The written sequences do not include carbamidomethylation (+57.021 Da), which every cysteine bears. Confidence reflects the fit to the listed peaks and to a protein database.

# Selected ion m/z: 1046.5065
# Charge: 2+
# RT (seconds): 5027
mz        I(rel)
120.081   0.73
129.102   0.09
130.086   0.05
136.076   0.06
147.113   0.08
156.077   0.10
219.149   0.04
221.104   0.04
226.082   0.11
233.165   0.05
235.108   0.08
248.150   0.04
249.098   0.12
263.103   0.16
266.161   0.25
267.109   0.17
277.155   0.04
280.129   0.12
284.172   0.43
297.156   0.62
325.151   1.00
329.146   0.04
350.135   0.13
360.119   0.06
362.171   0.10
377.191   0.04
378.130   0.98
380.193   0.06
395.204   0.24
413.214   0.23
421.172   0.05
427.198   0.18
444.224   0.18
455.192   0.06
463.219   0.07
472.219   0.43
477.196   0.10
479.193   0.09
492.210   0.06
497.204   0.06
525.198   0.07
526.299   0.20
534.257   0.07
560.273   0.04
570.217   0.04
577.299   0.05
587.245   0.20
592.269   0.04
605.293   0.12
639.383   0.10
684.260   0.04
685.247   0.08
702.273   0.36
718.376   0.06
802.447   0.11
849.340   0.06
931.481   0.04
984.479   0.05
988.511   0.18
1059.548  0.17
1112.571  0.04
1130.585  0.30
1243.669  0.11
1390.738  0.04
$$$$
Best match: [-17.0265]-QNVFDDFIAAGEYLIEHK
Conf.: 99%
Competing matches: n/a
Calculated monoisotopic mass: 2090.9949 Da
Error: +1.7 ppm
Cleavages seen: 16 of 17
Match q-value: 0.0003
Stretches of unproven order: Q1-N2
Matched peaks: 325.151 is b3, 378.130 is internal FDD, 120.081 is immonium F, 297.156 is a3, 284.172 is y2, 472.219 is b4, 702.273 is b6, 1130.585 is y10, 266.161 is y2-H2O, 395.204 is y3-H2O, 413.214 is y3, 587.245 is b5, 526.299 is y4, 444.224 is a4, 988.511 is y8, 1059.548 is y9, 267.109 is internal EH, 263.103 is internal FD, 350.135 is internal GEY, 249.098 is internal EH-H2O, 226.082 is b2, 1243.669 is y11, 802.447 is y6, 639.383 is y5, 362.171 is internal VFD, 477.196 is internal VFDD, 129.102 is y1-H2O, 147.113 is y1, 235.108 is internal FD-CO, 685.247 is b6-NH3, 525.198 is internal FDDF, 463.219 is internal GEYL, 136.076 is immonium Y, 849.340 is b7, 455.192 is b4-NH3, 380.193 is internal IEH, 421.172 is internal AGEY, 130.086 is y1-NH3, 1112.571 is y10-H2O, 570.217 is b5-NH3, 329.146 is internal AAGE, 1390.738 is y12, 931.481 is y7, 684.260 is b6-H2O, 277.155 is internal YL

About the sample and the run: Organism(s): Treponema denticola ATCC 35405. Sample conditions: strain: ATCC 35405. Proteolysis was carried out with trypsin. Fragmentation by HCD; spectra measured on Q Exactive.